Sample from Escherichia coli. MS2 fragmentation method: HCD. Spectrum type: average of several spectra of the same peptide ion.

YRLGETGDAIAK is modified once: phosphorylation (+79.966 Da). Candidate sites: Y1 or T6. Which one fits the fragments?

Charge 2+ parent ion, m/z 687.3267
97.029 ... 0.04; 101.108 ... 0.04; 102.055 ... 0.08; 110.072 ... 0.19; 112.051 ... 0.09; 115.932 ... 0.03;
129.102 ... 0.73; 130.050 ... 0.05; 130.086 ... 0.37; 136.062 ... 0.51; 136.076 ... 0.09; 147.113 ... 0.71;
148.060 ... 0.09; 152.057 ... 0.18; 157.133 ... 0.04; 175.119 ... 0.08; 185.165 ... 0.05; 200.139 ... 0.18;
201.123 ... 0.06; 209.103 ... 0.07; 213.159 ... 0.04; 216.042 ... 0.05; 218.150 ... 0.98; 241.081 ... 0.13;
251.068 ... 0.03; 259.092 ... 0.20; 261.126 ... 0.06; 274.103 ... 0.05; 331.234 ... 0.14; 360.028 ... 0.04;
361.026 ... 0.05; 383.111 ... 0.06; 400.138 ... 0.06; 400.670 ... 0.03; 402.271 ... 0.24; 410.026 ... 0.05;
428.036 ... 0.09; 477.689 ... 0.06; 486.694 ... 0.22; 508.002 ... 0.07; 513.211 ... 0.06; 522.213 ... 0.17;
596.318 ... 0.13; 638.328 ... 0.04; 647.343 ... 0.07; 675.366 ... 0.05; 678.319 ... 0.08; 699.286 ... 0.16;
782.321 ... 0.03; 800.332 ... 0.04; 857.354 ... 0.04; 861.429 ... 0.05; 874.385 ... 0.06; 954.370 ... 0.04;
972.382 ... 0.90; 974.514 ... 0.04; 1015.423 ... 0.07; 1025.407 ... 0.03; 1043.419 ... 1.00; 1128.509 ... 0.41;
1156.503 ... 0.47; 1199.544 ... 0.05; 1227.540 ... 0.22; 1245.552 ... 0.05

Y1 accounts for b2 at 400.138, b5 at 699.286 and y9 at 861.429, which T6 cannot do. Position of the modification: Y1. Written out: Y[Phospho]RLGETGDAIAK.

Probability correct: 99%
Matched peaks: 101.108 K immonium, 102.055 E immonium, 129.102 y1-H2O, 130.086 y1-NH3, 136.076 Y immonium, 147.113 y1, 200.139 y2-H2O, 201.123 y2-NH3, 216.042 a1, 218.150 y2, 274.103 int. TGD, 331.234 y3, 383.111 b2-NH3, 400.138 b2, 400.670 b6++, 402.271 y4, 477.689 b8-H2O++, 486.694 b8++, 522.213 b9++, 675.366 y7, 678.319 parent-H2O++, 699.286 b5, 782.321 b6-H2O, 800.332 b6, 857.354 b7, 861.429 y9, 954.370 b8-H2O, 972.382 b8, 974.514 y10, 1015.423 a9, 1025.407 b9-H2O, 1043.419 b9, 1128.509 a10, 1156.503 b10, 1199.544 a11, 1227.540 b11